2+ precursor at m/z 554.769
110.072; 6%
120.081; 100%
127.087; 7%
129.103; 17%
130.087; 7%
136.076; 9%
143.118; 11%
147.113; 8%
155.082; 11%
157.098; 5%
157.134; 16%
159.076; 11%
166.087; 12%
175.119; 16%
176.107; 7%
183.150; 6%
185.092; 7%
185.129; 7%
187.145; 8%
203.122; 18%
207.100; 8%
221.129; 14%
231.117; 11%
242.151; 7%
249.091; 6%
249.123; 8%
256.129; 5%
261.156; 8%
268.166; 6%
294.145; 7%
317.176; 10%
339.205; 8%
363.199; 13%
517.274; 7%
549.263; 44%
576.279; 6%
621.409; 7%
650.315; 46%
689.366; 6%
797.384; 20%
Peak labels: 175.119 -> y1 +R; 363.199 -> y3 +ST; 549.263 -> y5 +GE; 650.315 -> y6 +T; 797.384 -> y7 +F; 294.145 -> b3-18; 185.092 -> a2; 159.076 -> internal TG; 221.129 -> internal FT-28; 249.123 -> internal FT; 120.081 -> imm(F)
Peptide: [-17.0265]-QTVFTGESTR - very strong
Modified residues: cyclisation to pyroglutamate on the N-terminus
Molecular formula: C47H73N13O18
Cleavages seen: 5 of 9

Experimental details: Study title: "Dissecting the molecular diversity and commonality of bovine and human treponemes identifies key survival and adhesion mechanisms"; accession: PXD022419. Sample details: material: cell pellet. The peptides result from digestion with trypsin. MS used: Q Exactive.